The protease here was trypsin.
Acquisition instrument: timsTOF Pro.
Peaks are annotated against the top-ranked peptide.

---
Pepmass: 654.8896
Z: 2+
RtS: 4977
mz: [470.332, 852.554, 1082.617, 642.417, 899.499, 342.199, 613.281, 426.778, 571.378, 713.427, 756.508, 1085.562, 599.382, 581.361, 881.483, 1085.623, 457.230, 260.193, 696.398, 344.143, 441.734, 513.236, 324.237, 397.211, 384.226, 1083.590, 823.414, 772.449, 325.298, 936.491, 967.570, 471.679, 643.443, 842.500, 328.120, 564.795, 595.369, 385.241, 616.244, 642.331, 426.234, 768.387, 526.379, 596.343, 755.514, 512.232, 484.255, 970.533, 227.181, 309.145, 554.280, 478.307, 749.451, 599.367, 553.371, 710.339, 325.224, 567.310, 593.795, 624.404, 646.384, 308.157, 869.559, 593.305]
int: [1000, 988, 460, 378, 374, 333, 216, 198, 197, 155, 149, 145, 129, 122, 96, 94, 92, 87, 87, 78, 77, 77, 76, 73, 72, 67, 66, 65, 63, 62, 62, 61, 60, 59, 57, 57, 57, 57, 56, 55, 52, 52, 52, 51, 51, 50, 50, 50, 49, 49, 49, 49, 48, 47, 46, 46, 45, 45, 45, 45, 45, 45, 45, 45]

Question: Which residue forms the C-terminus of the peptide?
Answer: K, that is, lysine.

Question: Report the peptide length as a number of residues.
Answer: Number of residues: 12.

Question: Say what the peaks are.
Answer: 260.19 = y2, 342.20 = b3, 344.14 = internal LDD, 426.78 = y8^2, 457.23 = b4, 470.33 = y4, 553.37 = y5-H2O, 554.28 = b5, 571.38 = y5, 624.40 = y6-H2O, 642.42 = y6, 646.38 = precursor-NH3^2, 755.51 = y7, 852.55 = y8, 936.49 = b9, 967.57 = y9, 1082.62 = y10

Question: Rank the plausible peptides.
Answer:
  LLDDPIATPLIK: confident, 99%

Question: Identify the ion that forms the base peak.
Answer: Assignment for m/z 470.332: y4, i.e. the last 4 residues (PLIK), charge 1+.

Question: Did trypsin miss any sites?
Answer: Zero missed sites.

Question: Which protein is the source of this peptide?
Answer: Probable asparagine--tRNA ligase, cytoplasmic (nrs1, O94567), residues 384 to 395.